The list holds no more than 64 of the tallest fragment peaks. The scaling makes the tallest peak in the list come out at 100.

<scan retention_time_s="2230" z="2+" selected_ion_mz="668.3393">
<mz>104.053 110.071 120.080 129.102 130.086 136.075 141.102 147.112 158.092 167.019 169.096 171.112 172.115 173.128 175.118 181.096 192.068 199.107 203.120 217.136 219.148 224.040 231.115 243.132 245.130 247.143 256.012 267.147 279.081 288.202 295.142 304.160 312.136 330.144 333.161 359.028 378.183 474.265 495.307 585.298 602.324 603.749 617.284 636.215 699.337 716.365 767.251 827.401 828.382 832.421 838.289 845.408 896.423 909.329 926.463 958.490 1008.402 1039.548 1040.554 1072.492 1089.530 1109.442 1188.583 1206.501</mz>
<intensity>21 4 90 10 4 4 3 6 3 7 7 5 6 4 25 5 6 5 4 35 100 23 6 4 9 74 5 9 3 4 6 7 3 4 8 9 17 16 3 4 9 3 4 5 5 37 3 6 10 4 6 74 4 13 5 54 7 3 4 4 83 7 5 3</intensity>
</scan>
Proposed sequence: FVMIENQGLER
Est. probability: 99%
Modifications: none; Calculated mass: 1334.6653 Da; Mass error: -0.9 ppm; Share of listed intensity explained: 75%; Cleavages seen: 8 of 10; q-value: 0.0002
Fragment assignments: [(219.15, "a2"), (120.08, "F immonium"), (1089.53, "y9"), (247.14, "b2"), (845.41, "y7"), (958.49, "y8"), (716.37, "y6"), (217.14, "int(MI-CO)"), (175.12, "y1"), (104.05, "M immonium"), (378.18, "b3"), (474.27, "y4"), (828.38, "y7-NH3"), (245.13, "int(MI)"), (602.32, "y5"), (304.16, "y2"), (827.40, "y7-H2O"), (231.12, "int(VM)"), (171.11, "int(GL)"), (699.34, "y6-NH3"), (203.12, "int(VM-CO)"), (243.13, "int(IE)"), (585.30, "y5-NH3"), (158.09, "y1-NH3")]

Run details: Proteins were cut into peptides with trypsin. Instrument for these spectra: Q Exactive HF.